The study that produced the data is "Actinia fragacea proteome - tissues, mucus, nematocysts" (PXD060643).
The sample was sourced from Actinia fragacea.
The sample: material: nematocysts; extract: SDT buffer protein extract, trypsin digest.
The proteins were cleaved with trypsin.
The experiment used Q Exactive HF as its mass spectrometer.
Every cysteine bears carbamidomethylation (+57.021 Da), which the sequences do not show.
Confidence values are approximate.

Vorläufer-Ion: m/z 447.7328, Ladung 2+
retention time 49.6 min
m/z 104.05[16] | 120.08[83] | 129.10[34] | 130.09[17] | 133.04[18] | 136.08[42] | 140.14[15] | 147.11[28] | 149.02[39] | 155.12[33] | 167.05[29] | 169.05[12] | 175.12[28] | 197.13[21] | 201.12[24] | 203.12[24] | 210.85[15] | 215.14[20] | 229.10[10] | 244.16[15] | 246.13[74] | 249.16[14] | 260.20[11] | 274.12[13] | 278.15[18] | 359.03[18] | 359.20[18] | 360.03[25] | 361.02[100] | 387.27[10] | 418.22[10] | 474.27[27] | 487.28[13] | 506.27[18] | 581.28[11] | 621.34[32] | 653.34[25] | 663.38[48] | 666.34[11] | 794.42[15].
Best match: CIFPVMK
Assignment confidence: very likely, 95%
Alternative assignments: -
Mods: only the fixed ones
Chemical formula: C41H67N9O9S2
Calculated mass: 893.4503 Da
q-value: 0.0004
Measured neutral mass: 893.451 Da
Labelled peaks: 104.05 imm(M), 120.08 imm(F), 129.10 y1-H2O, 130.09 y1-NH3, 133.04 a1, 147.11 y1, 246.13 a2, 274.12 b2, 278.15 y2, 359.20 y6-NH3 2+, 474.27 y4, 621.34 y5